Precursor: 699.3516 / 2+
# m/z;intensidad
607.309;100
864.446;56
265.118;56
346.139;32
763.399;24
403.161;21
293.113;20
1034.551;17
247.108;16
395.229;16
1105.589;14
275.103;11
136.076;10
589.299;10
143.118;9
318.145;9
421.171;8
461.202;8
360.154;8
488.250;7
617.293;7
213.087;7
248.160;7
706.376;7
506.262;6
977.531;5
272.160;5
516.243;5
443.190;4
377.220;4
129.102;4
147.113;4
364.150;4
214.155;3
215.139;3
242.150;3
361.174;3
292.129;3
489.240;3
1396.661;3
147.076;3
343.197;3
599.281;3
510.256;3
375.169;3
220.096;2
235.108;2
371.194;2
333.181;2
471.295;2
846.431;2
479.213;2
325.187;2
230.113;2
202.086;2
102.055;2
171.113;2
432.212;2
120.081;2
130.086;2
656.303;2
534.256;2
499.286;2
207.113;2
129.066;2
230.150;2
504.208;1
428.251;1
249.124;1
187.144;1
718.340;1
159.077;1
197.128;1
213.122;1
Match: EYAGITGVPDFTK - 99%
Theoretical neutral mass: 1396.6874 Da | Precursor mass error: +0.9 ppm | Explained intensity: 86% | Residues whose order the peaks leave open: E1-Y2
Fragment assignments:
| m/z | ion |
|---|---|
| 607.309 | y5 |
| 864.446 | y8 |
| 265.118 | a2 |
| 346.139 | b3-H2O |
| 763.399 | y7 |
| 403.161 | b4-H2O |
| 293.113 | b2 |
| 1034.551 | y10 |
| 395.229 | y3 |
| 1105.589 | y11 |
| 275.103 | b2-H2O |
| 136.076 | Imm-Y |
| 589.299 | y5-H2O |
| 143.118 | GI-CO internal |
| 421.171 | b4 |
| 461.202 | PDFT internal |
| 360.154 | PDF internal |
| 617.293 | b6-H2O |
| 213.087 | PD internal |
| 248.160 | y2 |
| 706.376 | y6 |
| 506.262 | a5 |
| 977.531 | y9 |
| 272.160 | GIT internal |
| 516.243 | b5-H2O |
| 377.220 | y3-H2O |
| 129.102 | y1-H2O |
| 147.113 | y1 |
| 364.150 | b3 |
| 215.139 | IT internal |
| 242.150 | AGI internal |
| 292.129 | YAG internal |
| 343.197 | AGIT internal |
| 510.256 | y4 |
| 235.108 | YA internal |
| 846.431 | y8-H2O |
| 102.055 | a1 |
| 171.113 | GI internal |
| 120.081 | Imm-F |
| 130.086 | y1-NH3 |
| 534.256 | b5 |
| 207.113 | YA-CO internal |
| 129.066 | AG internal |
| 230.150 | y2-H2O |
| 249.124 | FT internal |
| 187.144 | IT-CO internal |
| 159.077 | TG internal |
| 197.128 | VP internal |

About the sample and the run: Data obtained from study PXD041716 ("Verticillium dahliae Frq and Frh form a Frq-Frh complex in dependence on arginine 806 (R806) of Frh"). The analysed material came from Verticillium dahliae JR2. Protease for the digest: trypsin. Mass spectrometer used: Q Exactive HF. Multiply charged fragments may be listed at their singly charged m/z, since the data were charge-deconvoluted.